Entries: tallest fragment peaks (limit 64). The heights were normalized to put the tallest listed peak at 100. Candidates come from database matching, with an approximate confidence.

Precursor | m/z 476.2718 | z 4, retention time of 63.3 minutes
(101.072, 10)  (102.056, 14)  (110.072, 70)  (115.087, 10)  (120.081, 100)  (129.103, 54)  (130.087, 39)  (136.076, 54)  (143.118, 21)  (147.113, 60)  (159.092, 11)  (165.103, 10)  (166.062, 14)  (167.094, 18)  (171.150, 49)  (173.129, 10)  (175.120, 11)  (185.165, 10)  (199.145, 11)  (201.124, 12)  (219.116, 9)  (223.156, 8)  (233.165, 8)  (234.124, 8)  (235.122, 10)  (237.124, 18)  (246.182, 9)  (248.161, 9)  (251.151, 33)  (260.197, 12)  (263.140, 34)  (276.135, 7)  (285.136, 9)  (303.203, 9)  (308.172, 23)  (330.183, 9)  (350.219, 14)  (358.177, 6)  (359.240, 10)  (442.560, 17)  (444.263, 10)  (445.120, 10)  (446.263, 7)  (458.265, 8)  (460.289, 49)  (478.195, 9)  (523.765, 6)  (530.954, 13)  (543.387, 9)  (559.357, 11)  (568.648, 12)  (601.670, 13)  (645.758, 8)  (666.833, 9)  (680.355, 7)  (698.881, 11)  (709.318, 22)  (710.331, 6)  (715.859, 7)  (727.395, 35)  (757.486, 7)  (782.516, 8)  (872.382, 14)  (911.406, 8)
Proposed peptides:
- VVLHPNYH(+57.02)QVDIGLIK	50%
- VVLH(+57.02)PNYHQVDIGLIK	15%
- (+57.02)-VVLHPNYHQVDIGLIK	5%
- something else	30%
Localization is not certain.
Measured neutral mass: 1901.058 Da
Marked peaks (top candidate):
147.113,y1
260.197,y2
543.387,y5
757.486,y7
727.395,y12^2
530.954,y13^3
568.648,y14^3
601.670,y15^3
199.145,b2
129.103,y1-H2O
130.087,y1-NH3
171.150,a2
350.219,internal VLH
101.072,imm. Q
110.072,imm. H
136.076,imm. Y

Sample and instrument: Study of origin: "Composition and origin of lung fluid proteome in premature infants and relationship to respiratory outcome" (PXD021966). The sample was prepared from Homo sapiens. Recorded for this sample: material: blood plasma; clinical group: intubated premature infant with lung injury. Digestion enzyme: trypsin. Spectra from Q Exactive, fragmentation method HCD.